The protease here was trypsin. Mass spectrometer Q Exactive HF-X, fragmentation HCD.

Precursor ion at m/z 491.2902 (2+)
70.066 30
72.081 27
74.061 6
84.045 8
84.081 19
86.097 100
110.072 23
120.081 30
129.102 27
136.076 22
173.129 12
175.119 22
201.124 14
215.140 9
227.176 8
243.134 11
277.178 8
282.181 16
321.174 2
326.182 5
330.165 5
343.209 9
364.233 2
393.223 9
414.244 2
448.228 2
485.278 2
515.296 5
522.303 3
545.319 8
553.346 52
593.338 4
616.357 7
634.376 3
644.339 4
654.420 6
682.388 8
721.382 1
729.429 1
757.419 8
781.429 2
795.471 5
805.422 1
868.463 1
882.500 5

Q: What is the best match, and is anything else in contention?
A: VSLEPLPAR
Estimated probability: 0.99
Alternative assignments: none close

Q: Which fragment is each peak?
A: 175.119 y1, 343.209 y3, 553.346 y5, 277.178 y5++, 682.388 y6, 795.471 y7, 882.500 y8, 326.182 y3-NH3, 282.181 b3-H2O, 173.129 int SL-CO, 201.124 int SL, 215.140 int LE-CO, 243.134 int LE, 330.165 int SLE, 70.066 P immonium, 72.081 V immonium, 84.045 E-H2O immonium, 86.097 L/I immonium